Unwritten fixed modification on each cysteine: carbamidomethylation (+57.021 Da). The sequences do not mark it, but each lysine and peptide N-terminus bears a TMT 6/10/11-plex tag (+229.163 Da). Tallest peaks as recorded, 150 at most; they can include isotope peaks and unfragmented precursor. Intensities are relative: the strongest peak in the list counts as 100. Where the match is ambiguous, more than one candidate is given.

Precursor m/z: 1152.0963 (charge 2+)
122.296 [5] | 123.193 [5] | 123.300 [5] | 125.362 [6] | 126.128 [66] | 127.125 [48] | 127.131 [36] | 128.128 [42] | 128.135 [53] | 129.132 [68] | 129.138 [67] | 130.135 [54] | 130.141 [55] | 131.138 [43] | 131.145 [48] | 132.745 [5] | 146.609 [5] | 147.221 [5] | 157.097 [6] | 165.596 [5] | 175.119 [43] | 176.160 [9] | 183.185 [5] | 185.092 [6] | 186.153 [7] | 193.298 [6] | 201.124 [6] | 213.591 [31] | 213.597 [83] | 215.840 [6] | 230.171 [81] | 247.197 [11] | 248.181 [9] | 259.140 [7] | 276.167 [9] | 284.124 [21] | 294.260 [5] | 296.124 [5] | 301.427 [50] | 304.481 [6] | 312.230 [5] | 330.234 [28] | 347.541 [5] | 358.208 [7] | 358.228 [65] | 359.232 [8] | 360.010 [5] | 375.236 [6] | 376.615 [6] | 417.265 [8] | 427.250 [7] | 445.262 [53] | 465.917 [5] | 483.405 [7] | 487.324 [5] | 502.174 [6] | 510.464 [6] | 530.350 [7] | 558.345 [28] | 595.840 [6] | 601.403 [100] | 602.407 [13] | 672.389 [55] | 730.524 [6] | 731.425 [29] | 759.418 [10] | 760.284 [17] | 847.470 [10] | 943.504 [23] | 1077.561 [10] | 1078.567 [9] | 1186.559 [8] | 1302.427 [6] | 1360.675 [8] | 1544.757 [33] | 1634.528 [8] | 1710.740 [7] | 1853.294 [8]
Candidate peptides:
* QSLNSPSPGETEMDLLVTR (0.99)
Formula: C94[13C]4H164N25[15N]O35S
Calculated mass: 2302.1678 Da
Precursor error: +4.5 ppm
Matched intensity: 77%
Observed mass: 2302.178 Da
Fragment annotation:
* 175.119 = y1
* 276.167 = y2
* 375.236 = y3
* 601.403 = y5
* 847.470 = y7
* 1077.561 = y9
* 1360.675 = y12
* 1544.757 = y14
* 358.228 = b1
* 445.262 = b2
* 558.345 = b3
* 672.389 = b4
* 759.418 = b5
* 943.504 = b7
* 259.140 = y2-NH3
* 358.208 = y3-NH3
* 427.250 = b2-H2O
* 330.234 = a1
* 417.265 = a2
* 530.350 = a3
* 731.425 = a5
* 157.097 = int. SP-CO
* 185.092 = int. SP
* 201.124 = int. SL
* 284.124 = int. PGE
* 230.171 = cleaved tag
* 126.128 = tag reporter
* 127.125 = tag reporter
* 127.131 = tag reporter
* 128.128 = tag reporter
* 128.135 = tag reporter
* 129.132 = tag reporter
* 129.138 = tag reporter
* 130.135 = tag reporter
* 130.141 = tag reporter
* 131.138 = tag reporter
* 131.145 = tag reporter
* 359.232 = b1 iso1
* 602.407 = y5 iso1
* 1078.567 = y9 iso1

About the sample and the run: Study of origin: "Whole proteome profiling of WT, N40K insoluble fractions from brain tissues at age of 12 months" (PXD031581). The analysed material came from Mus musculus. Experimental condition: run type: fraction series; material: hippocampus; time: 12 months of age; extract: RIPA-insoluble fraction (8 M urea, 2% SDS); tmt mix: wild type and N40K transgenic; fraction: 33. Proteolysis: trypsin. The fragmentation method was HCD, and the measurements were made on Q Exactive HF.